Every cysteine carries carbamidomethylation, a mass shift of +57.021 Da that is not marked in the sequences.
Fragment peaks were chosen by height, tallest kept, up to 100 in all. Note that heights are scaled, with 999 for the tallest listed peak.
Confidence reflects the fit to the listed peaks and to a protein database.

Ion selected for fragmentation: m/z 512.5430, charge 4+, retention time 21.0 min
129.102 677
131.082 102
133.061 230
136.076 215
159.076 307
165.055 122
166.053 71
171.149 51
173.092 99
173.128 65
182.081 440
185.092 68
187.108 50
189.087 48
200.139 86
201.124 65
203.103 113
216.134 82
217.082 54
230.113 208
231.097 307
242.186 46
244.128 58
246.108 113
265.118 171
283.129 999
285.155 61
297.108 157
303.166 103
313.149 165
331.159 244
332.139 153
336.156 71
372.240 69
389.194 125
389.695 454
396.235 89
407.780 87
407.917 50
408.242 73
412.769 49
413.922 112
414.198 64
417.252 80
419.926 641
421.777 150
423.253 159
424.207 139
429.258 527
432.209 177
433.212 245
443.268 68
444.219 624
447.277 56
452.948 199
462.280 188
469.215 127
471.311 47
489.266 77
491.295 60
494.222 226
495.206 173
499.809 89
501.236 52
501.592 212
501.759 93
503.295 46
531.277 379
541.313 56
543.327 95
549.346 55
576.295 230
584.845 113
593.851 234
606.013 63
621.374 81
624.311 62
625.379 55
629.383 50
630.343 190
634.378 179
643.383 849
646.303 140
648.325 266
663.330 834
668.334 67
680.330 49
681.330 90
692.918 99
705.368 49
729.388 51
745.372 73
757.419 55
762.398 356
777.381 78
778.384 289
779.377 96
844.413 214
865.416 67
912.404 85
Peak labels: 643.383 b12^2+; 663.330 y6; 444.219 b4; 429.258 b12^3+; 762.398 y7; 593.851 b11^2+; 133.061 y1; 576.295 y5; 462.280 b13^3+; 634.378 b12-H2O^2+; 432.209 internal SSKE; 646.303 y6-NH3; 584.845 b11-H2O^2+; 303.166 internal SSK; 692.918 b13^2+; 543.327 b10^2+; 499.809 b9^2+; 396.235 b11^3+; 489.266 y4; 745.372 y7-NH3; 443.268 b8^2+; 606.013 b17^3+; 285.155 internal SSK-H2O; 491.295 b14^3+; 501.236 b5
Call: RATDGKKKISTVVSSKEVN - very strong
Modified residues: none; Elemental formula: C86H155N27O30; Theoretical neutral mass: 2046.1433 Da; Explained intensity: 33%; Cleavages seen: 12 of 18; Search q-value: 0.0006; Protein: Signal recognition particle 14 kDa protein (SRP14, P37108); Location: 59-77; Organism: Homo sapiens; Precursor neutral mass: 2046.143 Da

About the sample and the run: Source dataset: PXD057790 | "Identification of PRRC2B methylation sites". The biological source of the sample is Homo sapiens. Conditions of this sample: strain: HEK 293T; extract: chymotrypsin digest. Proteolytic enzyme: chymotrypsin. Fragmentation was carried out by HCD, with Q Exactive as the instrument.